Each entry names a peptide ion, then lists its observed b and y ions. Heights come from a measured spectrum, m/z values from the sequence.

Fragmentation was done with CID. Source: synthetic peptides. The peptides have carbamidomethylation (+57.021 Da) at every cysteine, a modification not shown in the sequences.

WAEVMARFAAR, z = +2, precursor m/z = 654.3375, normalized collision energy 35
246.156	4	y2
258.124	15	b2
310.685	2	y5^2+
317.193	4	y3
346.204	2	y6^2+
387.166	23	b3
411.724	9	y7^2+
461.258	100	y8^2+
464.262	18	y4
486.235	7	b4
525.779	16	y9^2+
561.298	14	y10^2+
567.282	2	b10^2+
617.275	10	b5
620.363	2	y5
688.312	2	b6
691.400	4	y6
822.440	5	y7
844.413	12	b7
921.509	3	y8
991.482	9	b8
1050.551	4	y9
1062.519	11	b9
1133.556	46	b10

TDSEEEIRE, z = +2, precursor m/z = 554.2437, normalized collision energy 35
217.082	27	b2
304.162	56	y2
417.246	32	y3
433.157	10	b4
446.206	16	y7^2+
480.717	47	b8^2+
503.720	4	y8^2+
546.288	29	y4
562.199	3	b5
675.331	55	y5
691.242	13	b6
804.373	42	y6
891.405	100	y7
960.427	21	b8
1006.432	2	y8

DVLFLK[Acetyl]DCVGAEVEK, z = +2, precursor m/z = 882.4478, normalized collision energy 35
276.155	7	y2
328.187	12	b3
375.224	19	y3
475.255	20	b4
504.266	26	y4
575.304	26	y5
588.339	25	b5
588.782	5	y10^2+
632.325	100	y6
645.324	9	y11^2+
718.858	46	y12^2+
731.393	20	y7
758.445	46	b6
775.400	54	y13^2+
824.934	3	y14^2+
873.472	24	b7
891.424	19	y8
1006.451	100	y9
1033.502	15	b8
1132.571	56	b9
1176.557	77	y10
1189.592	19	b10
1260.629	32	b11
1289.641	48	y11
1389.672	29	b12
1436.709	22	y12
1488.740	23	b13
1549.793	1	y13
1617.783	15	b14

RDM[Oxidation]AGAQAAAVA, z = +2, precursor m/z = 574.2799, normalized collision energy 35
189.123	2	y2
444.703	4	b9^2+
480.222	49	b10^2+
529.756	100	b11^2+
530.293	51	y6
746.325	1	b7
817.362	1	b8
888.399	3	b9
959.436	12	b10

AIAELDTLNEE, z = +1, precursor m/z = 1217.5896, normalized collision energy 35
385.208	1	b4
498.292	5	b5
605.278	4	y5
613.319	6	b6
714.367	24	b7
720.305	5	y6
827.451	51	b8
833.389	6	y7
941.494	23	b9
962.431	6	y8
1033.468	10	y9
1070.536	100	b10